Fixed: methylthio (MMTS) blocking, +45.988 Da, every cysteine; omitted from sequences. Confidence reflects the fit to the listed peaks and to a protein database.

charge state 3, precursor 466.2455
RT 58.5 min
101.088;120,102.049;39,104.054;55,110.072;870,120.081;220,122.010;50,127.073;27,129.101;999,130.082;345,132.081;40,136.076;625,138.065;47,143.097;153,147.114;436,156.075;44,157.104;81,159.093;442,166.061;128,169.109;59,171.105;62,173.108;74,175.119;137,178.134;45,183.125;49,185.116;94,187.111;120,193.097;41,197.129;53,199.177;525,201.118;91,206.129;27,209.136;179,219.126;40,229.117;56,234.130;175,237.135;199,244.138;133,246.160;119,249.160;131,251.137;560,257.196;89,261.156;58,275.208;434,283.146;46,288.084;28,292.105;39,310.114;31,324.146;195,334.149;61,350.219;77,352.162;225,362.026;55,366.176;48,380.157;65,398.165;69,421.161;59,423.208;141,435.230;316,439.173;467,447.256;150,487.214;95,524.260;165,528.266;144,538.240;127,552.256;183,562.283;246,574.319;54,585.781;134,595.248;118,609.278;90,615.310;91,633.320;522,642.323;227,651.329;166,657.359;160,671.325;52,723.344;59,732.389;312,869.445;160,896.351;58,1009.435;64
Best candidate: ILDWHVAN[Deamidated]GDKK
How sure: 99%
Mods: deamidation on N8
Mass error: +0.0 ppm
Intensity explained: 48%
Cleavages seen: 10 of 11
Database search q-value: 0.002
Neutral mass: 1395.715 Da
Order not shown by the fragments: G9-D10
Assigned peaks:
| m/z | ion |
|---|---|
| 129.101 | y1-H2O |
| 110.072 | immonium H |
| 633.320 | y6 |
| 439.173 | int DWH |
| 159.093 | immonium W |
| 147.114 | y1 |
| 275.208 | y2 |
| 435.230 | y8(2+) |
| 732.389 | y7 |
| 562.283 | y5 |
| 642.323 | y11(2+) |
| 552.256 | int LDWH |
| 869.445 | y8 |
| 447.256 | y4 |
| 528.266 | y9(2+) |
| 585.781 | y10(2+) |
| 538.240 | int DWHV |
| 187.111 | y3-NH3(2+) |
| 615.310 | y6-H2O |
| 257.196 | y2-H2O |
| 288.084 | int N[Deamidated]GD |

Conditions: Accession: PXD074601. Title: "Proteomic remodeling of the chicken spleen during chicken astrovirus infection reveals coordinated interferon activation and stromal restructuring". Organism: Gallus gallus. The sample: strain: specific-pathogen-free White Leghorn; material: spleen; time: 4 days post-infection. Protein digestion was performed with trypsin. Recorded on Q Exactive.